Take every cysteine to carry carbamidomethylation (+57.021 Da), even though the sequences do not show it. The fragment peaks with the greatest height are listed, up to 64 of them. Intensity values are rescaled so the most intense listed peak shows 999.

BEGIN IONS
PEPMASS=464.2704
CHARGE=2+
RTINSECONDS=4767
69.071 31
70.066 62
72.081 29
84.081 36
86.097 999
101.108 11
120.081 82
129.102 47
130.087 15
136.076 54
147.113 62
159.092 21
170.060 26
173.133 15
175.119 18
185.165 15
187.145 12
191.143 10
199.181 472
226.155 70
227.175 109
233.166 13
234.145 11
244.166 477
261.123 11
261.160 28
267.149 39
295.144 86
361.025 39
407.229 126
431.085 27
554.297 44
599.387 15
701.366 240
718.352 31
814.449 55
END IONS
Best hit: IIFFYPK - 0.99
Molecular formula: C50H70N8O9
Theoretical neutral mass: 926.5266 Da
Precursor mass error: -0.4 ppm
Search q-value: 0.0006
Measured neutral mass: 926.526 Da
Order not shown by the fragments: none
Annotation:
| m/z | ion |
|---|---|
| 70.066 | imm P |
| 84.081 | imm K-NH3 |
| 86.097 | imm L/I |
| 101.108 | imm K |
| 120.081 | imm F |
| 129.102 | y1-H2O |
| 130.087 | y1-NH3 |
| 136.076 | imm Y |
| 147.113 | y1 |
| 199.181 | a2 |
| 226.155 | y2-H2O |
| 227.175 | b2 |
| 233.166 | int IF-CO |
| 244.166 | y2 |
| 261.123 | int YP |
| 261.160 | int IF |
| 267.149 | int FF-CO |
| 295.144 | int FF |
| 407.229 | y3 |
| 554.297 | y4 |
| 701.366 | y5 |
| 814.449 | y6 |

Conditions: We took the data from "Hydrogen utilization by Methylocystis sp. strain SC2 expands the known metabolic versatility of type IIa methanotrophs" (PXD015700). The sample material stems from Methylocystis hydrogenophila. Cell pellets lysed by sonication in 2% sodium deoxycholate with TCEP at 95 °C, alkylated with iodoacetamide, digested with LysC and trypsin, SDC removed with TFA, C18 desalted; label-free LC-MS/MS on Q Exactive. Sample details: strain: SC2; material: cells. Proteolysis was carried out with trypsin. Analysis was carried out on Q Exactive.